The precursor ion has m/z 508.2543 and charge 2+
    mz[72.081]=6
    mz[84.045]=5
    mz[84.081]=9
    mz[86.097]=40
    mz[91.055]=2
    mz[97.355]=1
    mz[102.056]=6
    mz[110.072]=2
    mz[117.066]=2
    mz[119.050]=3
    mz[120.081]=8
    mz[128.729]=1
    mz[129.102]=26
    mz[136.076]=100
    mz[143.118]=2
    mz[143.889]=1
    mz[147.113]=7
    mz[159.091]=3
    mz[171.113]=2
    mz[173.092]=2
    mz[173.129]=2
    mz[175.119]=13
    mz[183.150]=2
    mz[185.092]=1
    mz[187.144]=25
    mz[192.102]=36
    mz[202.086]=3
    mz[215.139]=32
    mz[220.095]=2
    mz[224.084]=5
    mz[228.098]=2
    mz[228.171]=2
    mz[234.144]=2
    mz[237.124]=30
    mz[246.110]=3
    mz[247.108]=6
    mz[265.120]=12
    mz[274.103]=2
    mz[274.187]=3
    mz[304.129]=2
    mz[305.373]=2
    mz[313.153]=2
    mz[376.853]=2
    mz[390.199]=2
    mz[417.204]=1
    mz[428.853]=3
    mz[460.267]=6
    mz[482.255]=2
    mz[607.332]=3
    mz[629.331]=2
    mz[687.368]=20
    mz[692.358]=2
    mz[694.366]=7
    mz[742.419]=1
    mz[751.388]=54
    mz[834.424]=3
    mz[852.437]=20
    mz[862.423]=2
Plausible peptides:
1. YTGSFWVR - very strong
Precursor mass error: +1.7 ppm; Bonds covered: 7 of 7; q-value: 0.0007; Precursor neutral mass: 1014.494 Da; Stretches of unproven order: none
Matched peaks:
* 72.081 = immonium V
* 120.081 = immonium F
* 136.076 = immonium Y
* 159.091 = immonium W
* 175.119 = y1
* 228.098 = int. TGS-H2O
* 237.124 = a2
* 246.110 = int. TGS
* 247.108 = b2-H2O
* 265.120 = b2
* 274.187 = y2
* 304.129 = b3-H2O
* 460.267 = y3
* 607.332 = y4
* 694.366 = y5
* 751.388 = y6
* 834.424 = y7-H2O
* 852.437 = y7

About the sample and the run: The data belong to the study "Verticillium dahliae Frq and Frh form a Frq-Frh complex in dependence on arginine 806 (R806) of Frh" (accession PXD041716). Species sampled: Verticillium dahliae JR2. Sample details: strain: JR2; material: mycelium; medium: simulated xylem medium; time: 2 days; extract: GFP pull-down eluate. Protein digestion was performed with trypsin. The instrument in this experiment was Q Exactive HF. Charge deconvolution was applied to those fragments whose charge was readable.